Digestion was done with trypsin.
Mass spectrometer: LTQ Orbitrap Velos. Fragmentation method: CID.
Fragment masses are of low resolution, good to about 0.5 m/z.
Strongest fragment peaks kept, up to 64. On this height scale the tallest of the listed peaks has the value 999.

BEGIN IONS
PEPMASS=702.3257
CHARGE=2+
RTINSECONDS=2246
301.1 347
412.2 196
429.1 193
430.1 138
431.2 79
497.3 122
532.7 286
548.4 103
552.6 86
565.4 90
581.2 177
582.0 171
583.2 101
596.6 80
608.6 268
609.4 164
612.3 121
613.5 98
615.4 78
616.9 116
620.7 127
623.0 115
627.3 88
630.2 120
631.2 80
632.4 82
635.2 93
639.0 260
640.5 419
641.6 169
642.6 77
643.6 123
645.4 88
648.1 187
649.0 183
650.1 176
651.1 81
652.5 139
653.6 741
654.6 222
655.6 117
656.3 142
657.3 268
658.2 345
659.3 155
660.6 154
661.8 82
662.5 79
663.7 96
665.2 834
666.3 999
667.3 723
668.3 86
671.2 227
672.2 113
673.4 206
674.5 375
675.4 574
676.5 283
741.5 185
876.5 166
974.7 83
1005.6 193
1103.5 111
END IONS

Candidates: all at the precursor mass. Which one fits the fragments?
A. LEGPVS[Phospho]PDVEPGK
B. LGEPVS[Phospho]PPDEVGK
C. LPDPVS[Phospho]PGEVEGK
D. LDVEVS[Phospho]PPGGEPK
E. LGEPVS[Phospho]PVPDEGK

A (LEGPVS[Phospho]PDVEPGK).

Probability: 99%
Assigned peaks:
- 301.1: y3
- 412.2: y4-H2O
- 565.4: b6-H3PO4
- 627.3: y6-NH3
- 653.6: prec-H3PO4(2+)
- 741.5: y7
- 876.5: b9-H3PO4
- 1005.6: b10-H3PO4
- 1103.5: b10